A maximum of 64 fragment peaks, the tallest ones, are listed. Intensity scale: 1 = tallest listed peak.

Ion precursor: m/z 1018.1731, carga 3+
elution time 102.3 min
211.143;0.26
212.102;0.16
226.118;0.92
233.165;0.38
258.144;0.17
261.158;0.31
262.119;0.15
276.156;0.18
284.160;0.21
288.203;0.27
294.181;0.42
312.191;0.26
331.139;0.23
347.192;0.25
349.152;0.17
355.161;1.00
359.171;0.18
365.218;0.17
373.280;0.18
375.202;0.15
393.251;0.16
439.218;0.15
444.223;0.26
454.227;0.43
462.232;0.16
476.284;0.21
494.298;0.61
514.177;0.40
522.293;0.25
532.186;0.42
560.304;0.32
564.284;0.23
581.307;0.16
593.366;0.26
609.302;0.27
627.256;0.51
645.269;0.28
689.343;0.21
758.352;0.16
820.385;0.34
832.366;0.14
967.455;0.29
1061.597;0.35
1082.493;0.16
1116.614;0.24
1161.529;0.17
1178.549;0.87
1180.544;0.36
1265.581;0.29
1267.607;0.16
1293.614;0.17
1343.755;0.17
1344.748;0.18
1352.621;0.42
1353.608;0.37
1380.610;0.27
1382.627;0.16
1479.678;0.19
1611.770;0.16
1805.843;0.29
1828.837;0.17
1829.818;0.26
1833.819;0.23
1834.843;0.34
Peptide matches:
  LFNSFPITVTVPQEVS(+27.99)SPNFMENVAEK (likely, 65%)
  LFNSFPIT(+27.99)VTVPQEVSSPNFMENVAEK (unlikely, 10%)
  LFNSFPITVT(+27.99)VPQEVSSPNFMENVAEK (unlikely, 5%)
Peaks accounted for, taking the likeliest candidate:
233.165 → a2
258.144 → y2-H2O
261.158 → b2
276.156 → y2
294.181 → int PIT-H2O
312.191 → int PIT
331.139 → int FNS-H2O
347.192 → y3
349.152 → int FNS
355.161 → int PQE
359.171 → int PNF
375.202 → b3
444.223 → b4-H2O
454.227 → int VPQE
462.232 → b4
560.304 → y5
581.307 → a5
609.302 → b5
689.343 → y6
820.385 → y7
967.455 → y8
1161.529 → y10-NH3
1178.549 → y10
1265.581 → y11
1380.610 → y12
1479.678 → y13
1833.819 → y16

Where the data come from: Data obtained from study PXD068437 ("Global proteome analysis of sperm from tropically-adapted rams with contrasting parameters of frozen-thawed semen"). Sampled organism(s): Ovis aries. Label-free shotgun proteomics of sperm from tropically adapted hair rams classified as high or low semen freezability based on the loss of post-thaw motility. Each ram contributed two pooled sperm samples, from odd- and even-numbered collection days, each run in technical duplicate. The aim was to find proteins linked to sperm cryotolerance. Sample conditions: strain: hair sheep. The digestion used trypsin. Instrument = Q Exactive Plus.